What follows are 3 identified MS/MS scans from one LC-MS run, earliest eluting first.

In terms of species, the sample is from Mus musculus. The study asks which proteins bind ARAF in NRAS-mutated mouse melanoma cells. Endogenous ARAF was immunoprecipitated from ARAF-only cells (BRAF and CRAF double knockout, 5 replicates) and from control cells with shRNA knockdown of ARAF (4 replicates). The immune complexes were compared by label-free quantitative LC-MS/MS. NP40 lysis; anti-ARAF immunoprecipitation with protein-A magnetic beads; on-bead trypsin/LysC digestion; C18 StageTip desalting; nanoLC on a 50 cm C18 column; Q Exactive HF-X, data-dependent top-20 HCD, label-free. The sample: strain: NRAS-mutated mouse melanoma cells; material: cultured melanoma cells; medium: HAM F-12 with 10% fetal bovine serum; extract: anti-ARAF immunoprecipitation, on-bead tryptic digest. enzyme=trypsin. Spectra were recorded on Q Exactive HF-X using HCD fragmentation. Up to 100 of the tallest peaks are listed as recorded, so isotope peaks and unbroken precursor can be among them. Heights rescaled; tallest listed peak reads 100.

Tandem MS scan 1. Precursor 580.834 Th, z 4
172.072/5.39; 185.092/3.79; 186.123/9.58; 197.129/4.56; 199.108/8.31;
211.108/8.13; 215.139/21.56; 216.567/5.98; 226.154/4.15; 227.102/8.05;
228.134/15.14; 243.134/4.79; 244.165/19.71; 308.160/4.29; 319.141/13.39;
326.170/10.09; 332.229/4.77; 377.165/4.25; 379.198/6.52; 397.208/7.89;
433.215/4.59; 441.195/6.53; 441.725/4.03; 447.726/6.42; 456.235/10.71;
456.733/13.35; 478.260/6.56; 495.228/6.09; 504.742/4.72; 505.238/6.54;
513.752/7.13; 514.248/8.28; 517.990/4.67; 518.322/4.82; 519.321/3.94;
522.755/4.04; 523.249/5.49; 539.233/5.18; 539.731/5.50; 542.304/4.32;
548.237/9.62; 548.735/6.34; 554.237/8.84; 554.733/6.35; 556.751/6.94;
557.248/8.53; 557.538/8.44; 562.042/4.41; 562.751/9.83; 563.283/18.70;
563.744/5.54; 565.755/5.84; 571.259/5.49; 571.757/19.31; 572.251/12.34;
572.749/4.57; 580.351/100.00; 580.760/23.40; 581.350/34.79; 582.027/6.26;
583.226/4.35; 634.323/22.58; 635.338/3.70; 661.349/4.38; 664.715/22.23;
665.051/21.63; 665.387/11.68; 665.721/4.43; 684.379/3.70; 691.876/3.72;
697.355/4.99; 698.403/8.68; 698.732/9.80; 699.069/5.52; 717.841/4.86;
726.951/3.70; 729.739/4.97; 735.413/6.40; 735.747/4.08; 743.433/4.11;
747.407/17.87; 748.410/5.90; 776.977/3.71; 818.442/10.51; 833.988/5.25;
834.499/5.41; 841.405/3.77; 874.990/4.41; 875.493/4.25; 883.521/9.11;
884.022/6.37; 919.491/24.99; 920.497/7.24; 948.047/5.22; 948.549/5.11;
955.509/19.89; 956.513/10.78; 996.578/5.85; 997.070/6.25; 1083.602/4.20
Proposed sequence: VQTPEVDVKLKKPDVDITAPK
Probability correct: 0.99
Matched intensity: 27%
Backbone bonds with an ion: 11 of 20
Ions assigned:
* 244.165 = y2 +PK
* 743.433 = y7
* 955.509 = y9 +PD
* 478.260 = y9^2+
* 1083.602 = y10 +K
* 542.304 = y10^2+
* 726.951 = y13^2+ +KLK
* 517.990 = y14^3+ +V
* 833.988 = y15^2+ +D
* 883.521 = y16^2+ +V
* 948.047 = y17^2+ +E
* 996.578 = y18^2+ +P
* 664.715 = y18^3+
* 698.403 = y19^3+ +T
* 228.134 = b2 +VQ
* 226.154 = y2-18
* 211.108 = b2-17
* 308.160 = PEV-18 internal
* 326.170 = PEV internal
* 441.195 = PEVD internal
* 518.322 = y14^3+ M+1
* 665.051 = y18^3+ M+1
* 665.387 = y18^3+ M+2
* 665.721 = y18^3+ M+3
* 698.732 = y19^3+ M+1
* 699.069 = y19^3+ M+2
* 884.022 = y16^2+ M+1
* 948.549 = y17^2+ M+1
* 956.513 = y9 M+1
Further peaks fit a co-eluting peptide: EITALAPSTMK/2 at m/z 581.31, with b2 243.134, y3 379.198, y5 563.283, y6 634.323, y7 747.407, y8 818.442, y9 919.491

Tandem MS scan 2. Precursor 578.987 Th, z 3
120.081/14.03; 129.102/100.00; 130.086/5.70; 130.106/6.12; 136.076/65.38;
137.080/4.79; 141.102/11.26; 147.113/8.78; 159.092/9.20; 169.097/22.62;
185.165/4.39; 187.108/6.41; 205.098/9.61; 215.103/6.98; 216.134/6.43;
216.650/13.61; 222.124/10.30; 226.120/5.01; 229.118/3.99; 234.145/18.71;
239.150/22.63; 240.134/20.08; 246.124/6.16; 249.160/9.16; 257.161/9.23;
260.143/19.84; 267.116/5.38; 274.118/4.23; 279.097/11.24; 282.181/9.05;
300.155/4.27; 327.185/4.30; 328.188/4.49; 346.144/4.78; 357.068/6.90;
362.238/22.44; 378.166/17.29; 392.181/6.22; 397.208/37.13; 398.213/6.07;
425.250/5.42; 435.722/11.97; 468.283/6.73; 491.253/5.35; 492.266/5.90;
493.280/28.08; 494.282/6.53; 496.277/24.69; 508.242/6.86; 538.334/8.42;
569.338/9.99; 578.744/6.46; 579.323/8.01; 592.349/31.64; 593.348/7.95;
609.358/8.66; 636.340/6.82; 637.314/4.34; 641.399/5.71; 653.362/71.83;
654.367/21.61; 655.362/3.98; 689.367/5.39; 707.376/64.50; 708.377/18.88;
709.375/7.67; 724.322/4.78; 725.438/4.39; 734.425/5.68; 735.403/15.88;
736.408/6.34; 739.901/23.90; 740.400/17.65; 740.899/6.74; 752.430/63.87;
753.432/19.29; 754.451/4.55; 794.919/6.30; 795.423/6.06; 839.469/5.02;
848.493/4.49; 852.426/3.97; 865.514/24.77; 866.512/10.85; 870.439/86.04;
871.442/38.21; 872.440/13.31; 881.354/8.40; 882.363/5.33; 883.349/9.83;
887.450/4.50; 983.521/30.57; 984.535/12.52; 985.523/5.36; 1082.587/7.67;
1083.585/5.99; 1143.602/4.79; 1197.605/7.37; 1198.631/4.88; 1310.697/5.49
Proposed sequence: KQPALDVLYDVMKSK
Probability correct: 0.99
Matched intensity: 85%
Backbone bonds with an ion: 12 of 14
Ions assigned:
* 147.113 = y1 +K
* 234.145 = y2 +S
* 362.238 = y3 +K
* 493.280 = y4 +M
* 592.349 = y5 +V
* 707.376 = y6 +D
* 870.439 = y7 +Y
* 435.722 = y7^2+
* 983.521 = y8 +L
* 492.266 = y8^2+
* 1082.587 = y9 +V
* 1310.697 = y11 +LD
* 739.901 = y13^2+ +PA
* 257.161 = b2 +KQ
* 425.250 = b4 +PA
* 538.334 = b5 +L
* 653.362 = b6 +D
* 327.185 = b6^2+
* 752.430 = b7 +V
* 865.514 = b8 +L
* 1143.602 = b10 +YD
* 794.919 = b14^2+
* 129.102 = y1-18
* 130.086 = y1-17
* 216.134 = y2-18
* 689.367 = y6-18
* 852.426 = y7-18
* 239.150 = b2-18
* 240.134 = b2-17
* 120.081 = b2-18^2+
* 169.097 = b3-17^2+
* 636.340 = b6-17
* 734.425 = b7-18
* 735.403 = b7-17
* 848.493 = b8-17
* 187.108 = DV-28 internal
* 215.103 = DV internal
* 226.120 = QP internal
* 229.118 = LD internal
* 260.143 = MK internal
* 279.097 = YD internal
* 282.181 = PAL internal
* 300.155 = ALD internal
* 328.188 = LDV internal
* 346.144 = DVM internal
* 378.166 = YDV internal
* 392.181 = LYD internal
* 397.208 = PALD internal
* 491.253 = DVLY internal
* 496.277 = PALDV internal
* 609.358 = PALDVL internal
* 136.076 = Imm-Y
* 130.106 = y1-18 M+1
* 137.080 = Imm-Y M+1
* 398.213 = PALD internal M+1
* 494.282 = y4 M+1
* 593.348 = y5 M+1
* 654.367 = b6 M+1
* 708.377 = y6 M+1
* 709.375 = y6 M+2
* 736.408 = b7-17 M+1
* 740.400 = y13^2+ M+1
* 740.899 = y13^2+ M+2
* 753.432 = b7 M+1
* 795.423 = b14^2+ M+1
* 866.512 = b8 M+1
* 871.442 = y7 M+1
* 872.440 = y7 M+2
* 1083.585 = y9 M+1

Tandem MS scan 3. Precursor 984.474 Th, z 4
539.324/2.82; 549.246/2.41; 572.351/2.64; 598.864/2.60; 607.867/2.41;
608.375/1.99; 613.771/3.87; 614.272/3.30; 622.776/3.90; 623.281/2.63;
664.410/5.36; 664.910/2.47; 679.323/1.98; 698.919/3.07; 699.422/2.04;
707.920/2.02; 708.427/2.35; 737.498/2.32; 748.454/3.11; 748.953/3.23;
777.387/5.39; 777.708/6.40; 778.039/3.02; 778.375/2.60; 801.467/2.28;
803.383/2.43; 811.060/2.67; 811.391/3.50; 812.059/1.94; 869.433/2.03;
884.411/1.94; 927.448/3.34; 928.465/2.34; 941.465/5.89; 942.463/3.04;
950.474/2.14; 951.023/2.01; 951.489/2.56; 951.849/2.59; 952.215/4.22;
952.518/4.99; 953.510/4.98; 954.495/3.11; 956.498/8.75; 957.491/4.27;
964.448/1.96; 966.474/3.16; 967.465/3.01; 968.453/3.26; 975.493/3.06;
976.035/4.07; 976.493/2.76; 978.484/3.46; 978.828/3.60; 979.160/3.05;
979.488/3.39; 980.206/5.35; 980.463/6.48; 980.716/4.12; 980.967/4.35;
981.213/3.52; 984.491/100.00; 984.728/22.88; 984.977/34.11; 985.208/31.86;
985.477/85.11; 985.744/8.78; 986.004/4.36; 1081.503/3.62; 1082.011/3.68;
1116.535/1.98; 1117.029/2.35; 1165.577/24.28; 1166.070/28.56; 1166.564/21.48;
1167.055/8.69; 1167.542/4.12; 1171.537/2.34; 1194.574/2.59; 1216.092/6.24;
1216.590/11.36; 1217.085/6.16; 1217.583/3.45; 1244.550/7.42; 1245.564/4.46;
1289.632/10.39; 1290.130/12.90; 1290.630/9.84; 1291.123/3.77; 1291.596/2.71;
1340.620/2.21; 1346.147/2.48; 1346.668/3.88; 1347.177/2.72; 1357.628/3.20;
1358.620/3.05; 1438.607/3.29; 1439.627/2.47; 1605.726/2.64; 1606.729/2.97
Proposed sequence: NSSPRSPTNSSEIFTPAHEENVRFIYEAWQGVER
Probability correct: 0.90
Matched intensity: 32%
Backbone bonds with an ion: 7 of 33
Ions assigned:
* 777.387 = y12^2+
* 1081.503 = y17^2+
* 1165.577 = y19^2+ +PA
* 1216.092 = y20^2+ +T
* 811.060 = y20^3+
* 1289.632 = y21^2+ +F
* 1346.147 = y22^2+ +I
* 1244.550 = b12
* 622.776 = b12^2+
* 1357.628 = b13 +I
* 679.323 = b13^2+
* 1605.726 = b15 +FT
* 803.383 = b15^2+
* 1116.535 = b29^3+
* 549.246 = b11-18^2+
* 613.771 = b12-18^2+
* 1340.620 = b13-17
* 980.206 = parent-17^4+
* 614.272 = b12-18^2+ M+1
* 623.281 = b12^2+ M+1
* 811.391 = y20^3+ M+1
* 980.463 = parent-17^4+ M+1
* 980.716 = parent-17^4+ M+2
* 980.967 = parent-17^4+ M+3
* 1082.011 = y17^2+ M+1
* 1166.070 = y19^2+ M+1
* 1166.564 = y19^2+ M+2
* 1216.590 = y20^2+ M+1
* 1217.085 = y20^2+ M+2
* 1217.583 = y20^2+ M+3
* 1245.564 = b12 M+1
* 1290.130 = y21^2+ M+1
* 1290.630 = y21^2+ M+2
* 1291.123 = y21^2+ M+3
* 1606.729 = b15 M+1